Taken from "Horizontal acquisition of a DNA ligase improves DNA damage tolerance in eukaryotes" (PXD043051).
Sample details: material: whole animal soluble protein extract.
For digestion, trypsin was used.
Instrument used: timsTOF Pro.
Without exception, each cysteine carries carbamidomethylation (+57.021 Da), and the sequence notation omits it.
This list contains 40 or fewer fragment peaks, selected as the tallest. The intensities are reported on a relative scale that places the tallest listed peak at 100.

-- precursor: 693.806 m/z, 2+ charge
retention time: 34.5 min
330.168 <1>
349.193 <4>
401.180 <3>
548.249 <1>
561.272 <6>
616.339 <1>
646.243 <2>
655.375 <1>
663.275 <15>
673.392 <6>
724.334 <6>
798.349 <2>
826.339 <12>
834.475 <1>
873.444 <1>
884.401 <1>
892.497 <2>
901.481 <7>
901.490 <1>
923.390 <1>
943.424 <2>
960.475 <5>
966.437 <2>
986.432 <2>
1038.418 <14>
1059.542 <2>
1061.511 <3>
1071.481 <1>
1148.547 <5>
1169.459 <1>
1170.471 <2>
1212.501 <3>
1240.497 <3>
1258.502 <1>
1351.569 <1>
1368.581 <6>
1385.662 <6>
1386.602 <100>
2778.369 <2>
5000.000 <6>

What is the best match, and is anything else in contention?
1) REDFDYPDMAK (confidence 99%)

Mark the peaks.
1386.602: precursor
663.275: b5
1038.418: b8
826.339: b6
724.334: y6
561.272: y5
349.193: y3
1212.501: y10-H2O
401.180: b3
1240.497: b10
646.243: b5-NH3
986.432: y8
1170.471: b9 isotope
798.349: a6
548.249: b4
923.390: b7
1169.459: b9

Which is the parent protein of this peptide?
propanoyl-CoA C-acyltransferase (XAT740_LOCUS35701, A0A815MYB8, Adineta ricciae), residues 24 to 34; it is shared, with other genes numbering 2.

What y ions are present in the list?
y3, y5, y6 and y8.

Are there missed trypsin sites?
The enzyme failed to cut after R1, giving a count of 1.